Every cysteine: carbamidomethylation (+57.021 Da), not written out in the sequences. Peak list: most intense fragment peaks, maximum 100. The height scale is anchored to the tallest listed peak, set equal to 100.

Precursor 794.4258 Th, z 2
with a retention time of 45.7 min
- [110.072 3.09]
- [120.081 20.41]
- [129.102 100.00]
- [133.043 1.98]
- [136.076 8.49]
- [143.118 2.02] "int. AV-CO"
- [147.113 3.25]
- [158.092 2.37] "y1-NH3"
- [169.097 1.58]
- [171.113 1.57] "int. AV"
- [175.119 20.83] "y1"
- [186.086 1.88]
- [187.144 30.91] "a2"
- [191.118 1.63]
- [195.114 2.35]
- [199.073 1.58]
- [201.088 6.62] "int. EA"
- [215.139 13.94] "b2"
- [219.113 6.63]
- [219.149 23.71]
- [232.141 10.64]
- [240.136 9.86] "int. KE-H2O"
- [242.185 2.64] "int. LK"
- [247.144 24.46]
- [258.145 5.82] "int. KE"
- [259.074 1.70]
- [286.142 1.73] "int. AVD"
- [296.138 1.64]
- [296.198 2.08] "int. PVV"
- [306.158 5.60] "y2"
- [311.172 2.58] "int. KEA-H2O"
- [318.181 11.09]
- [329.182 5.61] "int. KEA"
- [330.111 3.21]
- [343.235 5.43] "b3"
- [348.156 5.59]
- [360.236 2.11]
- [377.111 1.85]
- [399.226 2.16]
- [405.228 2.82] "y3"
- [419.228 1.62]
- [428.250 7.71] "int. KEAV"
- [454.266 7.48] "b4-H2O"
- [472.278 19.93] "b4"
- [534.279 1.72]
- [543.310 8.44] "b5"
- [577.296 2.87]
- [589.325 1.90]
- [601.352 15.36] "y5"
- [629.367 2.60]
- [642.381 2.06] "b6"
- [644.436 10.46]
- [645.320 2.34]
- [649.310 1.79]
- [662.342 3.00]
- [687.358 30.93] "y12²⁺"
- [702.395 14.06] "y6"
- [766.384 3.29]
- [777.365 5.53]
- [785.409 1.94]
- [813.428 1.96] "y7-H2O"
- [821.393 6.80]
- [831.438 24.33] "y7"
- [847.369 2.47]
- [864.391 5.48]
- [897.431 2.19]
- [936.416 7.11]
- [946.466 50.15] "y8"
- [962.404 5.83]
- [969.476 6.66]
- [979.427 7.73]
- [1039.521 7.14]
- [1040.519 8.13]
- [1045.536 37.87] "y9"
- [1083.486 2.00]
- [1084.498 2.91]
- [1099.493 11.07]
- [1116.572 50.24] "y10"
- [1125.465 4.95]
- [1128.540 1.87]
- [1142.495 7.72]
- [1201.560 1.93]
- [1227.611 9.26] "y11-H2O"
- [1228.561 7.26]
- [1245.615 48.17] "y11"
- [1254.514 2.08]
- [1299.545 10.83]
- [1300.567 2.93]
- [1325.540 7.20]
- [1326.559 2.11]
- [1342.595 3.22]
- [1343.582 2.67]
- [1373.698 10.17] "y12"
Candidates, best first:
1. TLKEAVDETPVVMR - high
Mods: none
Molecular formula: C68H118N18O23S
Theoretical neutral mass: 1586.8338 Da
Precursor error: +2.0 ppm
Intensity explained: 53%
Backbone bonds with an ion: 11 of 13
Protein: Uncharacterized protein (DPMN_027131, A0A9D4LUP3)
Position in protein: 50-63
Species: Dreissena polymorpha
Neutral mass: 1586.837 Da
Order not fixed by the main ion series: T1-L2, P10-V11

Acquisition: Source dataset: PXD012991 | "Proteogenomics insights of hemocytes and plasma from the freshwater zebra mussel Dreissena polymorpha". Sampled organism(s): Dreissena polymorpha. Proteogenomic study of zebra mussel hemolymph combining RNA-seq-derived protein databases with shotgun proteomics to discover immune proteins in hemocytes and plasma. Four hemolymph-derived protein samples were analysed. Peptides were produced with trypsin as the protease. These spectra were measured on Q Exactive.